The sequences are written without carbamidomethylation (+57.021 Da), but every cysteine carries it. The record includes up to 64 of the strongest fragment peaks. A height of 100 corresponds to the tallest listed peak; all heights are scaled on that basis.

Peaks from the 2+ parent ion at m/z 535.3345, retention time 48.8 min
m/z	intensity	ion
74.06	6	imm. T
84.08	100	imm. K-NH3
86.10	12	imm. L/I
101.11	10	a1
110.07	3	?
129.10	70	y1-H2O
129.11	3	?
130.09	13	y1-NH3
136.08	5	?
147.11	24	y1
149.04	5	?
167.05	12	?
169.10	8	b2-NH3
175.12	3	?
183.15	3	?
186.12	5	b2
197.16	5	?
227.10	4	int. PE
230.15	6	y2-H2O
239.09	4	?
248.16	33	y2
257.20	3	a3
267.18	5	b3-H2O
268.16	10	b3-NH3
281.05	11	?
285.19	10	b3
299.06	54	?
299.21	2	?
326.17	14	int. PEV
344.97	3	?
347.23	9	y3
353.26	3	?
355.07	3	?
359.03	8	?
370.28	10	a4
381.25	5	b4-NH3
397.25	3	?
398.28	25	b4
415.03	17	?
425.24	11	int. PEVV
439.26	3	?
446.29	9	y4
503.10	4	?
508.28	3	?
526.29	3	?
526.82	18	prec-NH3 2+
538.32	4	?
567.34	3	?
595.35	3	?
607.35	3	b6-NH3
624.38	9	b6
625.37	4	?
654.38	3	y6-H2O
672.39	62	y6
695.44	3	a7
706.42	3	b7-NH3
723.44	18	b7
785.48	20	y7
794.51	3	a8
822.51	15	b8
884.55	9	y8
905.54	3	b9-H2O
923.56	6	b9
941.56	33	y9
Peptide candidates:
#1 KGVLPEVVTK [99%]
PTMs: none | Monoisotopic mass: 1068.6543 Da | Matched intensity: 78% | Bond coverage: 8 of 9 | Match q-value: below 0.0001 | Protein match: Rieske [2Fe-2S] oxygenase (BATR1942_02845, A0ABM5LUR7) | Protein positions: 213-222 | Neutral mass: 1068.654 Da

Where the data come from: Sample species: Bacillus atrophaeus ATCC 9372. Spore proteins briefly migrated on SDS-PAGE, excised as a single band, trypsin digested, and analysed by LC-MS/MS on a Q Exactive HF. The sample: strain: ATCC 9372; material: spores; extract: SDS-PAGE single band, trypsin digest. Proteolytic enzyme: trypsin. The peptides were measured on Q Exactive HF.